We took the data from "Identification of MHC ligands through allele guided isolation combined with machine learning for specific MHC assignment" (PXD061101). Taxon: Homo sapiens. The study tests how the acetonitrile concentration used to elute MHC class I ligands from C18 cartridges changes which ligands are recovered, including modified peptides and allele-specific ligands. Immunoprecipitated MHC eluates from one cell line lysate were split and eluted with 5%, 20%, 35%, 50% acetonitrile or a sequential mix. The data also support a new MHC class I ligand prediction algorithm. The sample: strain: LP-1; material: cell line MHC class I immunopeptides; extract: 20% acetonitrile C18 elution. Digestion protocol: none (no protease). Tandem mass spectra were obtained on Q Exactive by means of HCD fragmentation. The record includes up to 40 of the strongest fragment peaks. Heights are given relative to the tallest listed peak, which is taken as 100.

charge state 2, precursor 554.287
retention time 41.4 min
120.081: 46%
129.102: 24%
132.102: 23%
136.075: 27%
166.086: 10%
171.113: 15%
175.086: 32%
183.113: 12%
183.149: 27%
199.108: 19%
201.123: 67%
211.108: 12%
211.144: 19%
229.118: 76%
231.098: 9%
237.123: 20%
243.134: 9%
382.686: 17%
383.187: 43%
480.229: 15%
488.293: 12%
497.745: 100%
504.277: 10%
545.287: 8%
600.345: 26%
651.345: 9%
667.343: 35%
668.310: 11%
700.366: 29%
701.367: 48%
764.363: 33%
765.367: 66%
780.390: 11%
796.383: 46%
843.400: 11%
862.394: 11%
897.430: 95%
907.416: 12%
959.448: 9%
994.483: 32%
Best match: LPTEYERSL 99%
Mods: none
Theoretical neutral mass: 1106.5608 Da
Source protein: Formin-like protein 1 (FMNL1, O95466)
Taxon: Homo sapiens
Order not fixed by the main ion series: E6-S8
Ions assigned: [(132.102, "y1"), (504.277, "y4"), (667.343, "y5"), (796.383, "y6"), (897.430, "y7"), (994.483, "y8"), (497.745, "y8++"), (211.144, "b2"), (201.123, "y2-H2O"), (959.448, "b8-NH3"), (480.229, "b8-NH3++"), (183.149, "a2"), (545.287, "precursor-H2O++"), (171.113, "int. PT-CO"), (199.108, "int. PT"), (231.098, "int. TE"), (136.075, "immonium Y")]